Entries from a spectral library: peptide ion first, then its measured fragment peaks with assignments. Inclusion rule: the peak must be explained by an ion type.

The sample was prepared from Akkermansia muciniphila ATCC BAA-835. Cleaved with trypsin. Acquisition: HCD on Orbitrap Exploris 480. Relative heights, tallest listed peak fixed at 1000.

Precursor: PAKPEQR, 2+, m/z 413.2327
141.102 155 = a2
169.097 130 = b2
175.119 53 = y1
200.139 136 = int AK
262.151 45 = b5++
265.141 30 = y4++
297.191 48 = b3
303.177 141 = y2
320.674 38 = y5-NH3++
329.188 142 = y5++
364.706 49 = y6++
404.227 10 = precursor-H2O++
404.718 26 = precursor-NH3++
432.221 22 = y3
512.248 33 = y4-NH3
523.286 19 = b5
529.273 1000 = y4
657.368 252 = y5
728.405 295 = y6
Probability: 0.99

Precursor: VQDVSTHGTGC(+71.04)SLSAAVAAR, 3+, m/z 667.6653
110.071 175 = imm. H
159.076 43 = int GT
173.129 50 = int SL-CO
175.119 153 = y1
195.088 43 = int HG
201.123 43 = int SL
211.107 171 = b2-NH3
228.134 388 = b2
244.092 96 = int QD
246.156 48 = y2
317.193 141 = y3
343.161 243 = b3
414.236 55 = a4
416.262 218 = y4
442.230 64 = b4
487.299 393 = y5
558.336 377 = y6
645.368 1000 = y7
677.336 46 = y14-H2O++
686.343 225 = y14++
736.872 81 = y15++
758.454 195 = y8
780.377 198 = y16++
829.918 171 = y17++
845.485 203 = y9
878.427 129 = b18++
887.433 819 = y18++
942.949 247 = y19-NH3++
951.465 98 = y19++
1019.535 53 = y10
1076.544 150 = y11
1177.595 98 = y12
1225.521 47 = b12-H2O
1234.621 287 = y13
1243.545 60 = b12
Probability: 0.90